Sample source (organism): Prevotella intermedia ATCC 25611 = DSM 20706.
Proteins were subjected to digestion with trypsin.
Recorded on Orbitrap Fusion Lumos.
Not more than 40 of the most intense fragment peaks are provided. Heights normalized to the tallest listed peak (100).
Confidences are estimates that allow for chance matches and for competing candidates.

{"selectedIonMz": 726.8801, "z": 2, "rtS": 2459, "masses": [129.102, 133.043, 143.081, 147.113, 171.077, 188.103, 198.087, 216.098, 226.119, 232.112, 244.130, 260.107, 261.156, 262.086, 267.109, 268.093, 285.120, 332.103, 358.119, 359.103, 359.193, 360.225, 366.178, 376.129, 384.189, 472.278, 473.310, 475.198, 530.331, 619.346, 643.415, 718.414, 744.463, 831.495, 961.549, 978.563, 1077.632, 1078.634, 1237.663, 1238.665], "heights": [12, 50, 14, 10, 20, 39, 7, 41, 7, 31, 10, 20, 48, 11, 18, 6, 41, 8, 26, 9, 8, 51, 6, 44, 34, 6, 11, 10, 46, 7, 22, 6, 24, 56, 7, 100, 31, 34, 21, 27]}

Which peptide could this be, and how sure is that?
NTC[Carbamidomethyl]VFSTLGIVNK (0.99)

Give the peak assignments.
y(1)-H2O at 129.102, immonium C(cam) at 133.043, y(1) at 147.113, a(2) at 188.103, b(2)-H2O at 198.087, b(2) at 216.098, int. C[Carbamidomethyl]V-CO at 232.112, y(2)-NH3 at 244.130, int. C[Carbamidomethyl]V at 260.107, y(2) at 261.156, int. TC[Carbamidomethyl] at 262.086, b(3)-H2O at 358.119, b(3)-NH3 at 359.103, int. STLG at 359.193, y(3) at 360.225, b(3) at 376.129, y(4) at 473.310, b(4) at 475.198, y(5) at 530.331, y(6) at 643.415, y(7) at 744.463, y(8) at 831.495, y(9) at 978.563, y(10) at 1077.632, y(10) M+1 at 1078.634, y(11) at 1237.663, y(11) M+1 at 1238.665

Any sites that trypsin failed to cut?
No missed sites.

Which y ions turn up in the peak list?
y1, y2, y3, y4, y5, y6, y7, y8, y9, y10 and y11.

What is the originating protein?
Hemin-binding protein (PIOMA14_I_1548, A0A0S3UKL2), residues 438 to 450; it is shared, with other genes numbering 9.